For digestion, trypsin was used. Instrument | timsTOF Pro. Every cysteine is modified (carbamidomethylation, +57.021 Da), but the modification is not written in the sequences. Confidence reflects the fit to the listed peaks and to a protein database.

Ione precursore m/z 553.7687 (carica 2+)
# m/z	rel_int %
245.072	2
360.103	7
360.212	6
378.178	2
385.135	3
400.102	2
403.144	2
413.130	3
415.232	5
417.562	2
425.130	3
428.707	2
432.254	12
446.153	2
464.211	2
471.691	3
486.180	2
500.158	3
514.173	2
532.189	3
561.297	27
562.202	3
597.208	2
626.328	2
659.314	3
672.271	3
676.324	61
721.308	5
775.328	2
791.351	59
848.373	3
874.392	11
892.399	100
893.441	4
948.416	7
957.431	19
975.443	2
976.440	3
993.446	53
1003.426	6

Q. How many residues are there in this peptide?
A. Residues: 10.

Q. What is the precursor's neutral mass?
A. In daltons, 1105.523, from (m/z − 1.00728) × 2.

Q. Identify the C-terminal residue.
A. R = arginine.

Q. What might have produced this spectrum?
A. ITTDDEASVR
Match confidence: 99%

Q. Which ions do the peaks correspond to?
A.
- 360.103: int DDE
- 403.144: int DEAS
- 415.232: y4-NH3
- 432.254: y4
- 561.297: y5
- 676.324: y6
- 791.351: y7
- 874.392: y8-H2O
- 892.399: y8
- 975.443: y9-H2O
- 993.446: y9

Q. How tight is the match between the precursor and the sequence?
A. Using the theoretical m/z of 553.7698, one obtains an error of -2.1 ppm.